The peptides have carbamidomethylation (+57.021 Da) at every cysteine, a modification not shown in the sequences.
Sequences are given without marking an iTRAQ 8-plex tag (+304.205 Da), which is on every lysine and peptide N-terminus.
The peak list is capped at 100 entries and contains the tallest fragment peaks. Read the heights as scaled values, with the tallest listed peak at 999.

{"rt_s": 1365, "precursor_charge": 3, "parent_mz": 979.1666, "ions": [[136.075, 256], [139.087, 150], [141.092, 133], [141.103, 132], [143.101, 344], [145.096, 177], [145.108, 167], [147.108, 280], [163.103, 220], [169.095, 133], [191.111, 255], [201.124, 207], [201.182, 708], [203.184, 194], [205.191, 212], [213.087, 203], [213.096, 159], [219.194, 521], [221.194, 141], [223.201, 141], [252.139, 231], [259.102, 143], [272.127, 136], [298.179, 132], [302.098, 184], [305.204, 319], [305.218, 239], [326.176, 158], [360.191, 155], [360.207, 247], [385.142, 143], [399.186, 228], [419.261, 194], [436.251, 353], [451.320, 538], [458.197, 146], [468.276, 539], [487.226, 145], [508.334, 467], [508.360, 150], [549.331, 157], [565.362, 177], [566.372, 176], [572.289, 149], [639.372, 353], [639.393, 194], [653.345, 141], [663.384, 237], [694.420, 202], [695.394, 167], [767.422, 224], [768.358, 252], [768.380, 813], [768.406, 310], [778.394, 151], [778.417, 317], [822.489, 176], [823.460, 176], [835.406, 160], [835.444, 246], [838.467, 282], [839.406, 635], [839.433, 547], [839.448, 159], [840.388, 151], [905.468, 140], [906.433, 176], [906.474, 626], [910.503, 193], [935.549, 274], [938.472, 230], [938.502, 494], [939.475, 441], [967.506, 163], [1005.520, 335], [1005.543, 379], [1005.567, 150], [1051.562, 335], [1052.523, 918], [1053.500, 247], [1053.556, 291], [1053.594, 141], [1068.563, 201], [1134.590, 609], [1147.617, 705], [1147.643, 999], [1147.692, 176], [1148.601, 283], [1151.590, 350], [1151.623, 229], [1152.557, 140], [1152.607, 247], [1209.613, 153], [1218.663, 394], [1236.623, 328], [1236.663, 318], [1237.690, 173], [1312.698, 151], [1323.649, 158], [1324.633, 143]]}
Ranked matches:
- MLNDGAVEYEDGTPATEAQMGK, probability 99%
PTMs: only the fixed ones; Chemical formula: C110[13C]14H199N31[15N]2O44S2; Backbone bonds with an ion: 15 of 21; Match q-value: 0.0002; Residues the ladder does not order: Y9-T13, P14-A15, A18-Q19
Peak assignments:
* 136.075 = imm. Y
* 302.098 = int. EDG
* 399.186 = int. PATE
* 436.251 = b1
* 451.320 = y1
* 508.334 = y2
* 549.331 = b2
* 639.372 = y3
* 663.384 = b3
* 778.417 = b4
* 835.444 = b5
* 838.467 = y5
* 906.474 = b6
* 967.506 = y6
* 1005.543 = b7
* 1068.563 = y7
* 1134.590 = b8
* 1218.663 = y9-H2O
* 1236.663 = y9

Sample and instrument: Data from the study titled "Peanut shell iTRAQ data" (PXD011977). The sample comes from Arachis hypogaea. Sample details: run type: fraction series; material: shell; extract: high-pH reversed-phase peptide fraction; itraq channels: mixed treatment conditions. For digestion, trypsin was used. Instrument used: TripleTOF 5600.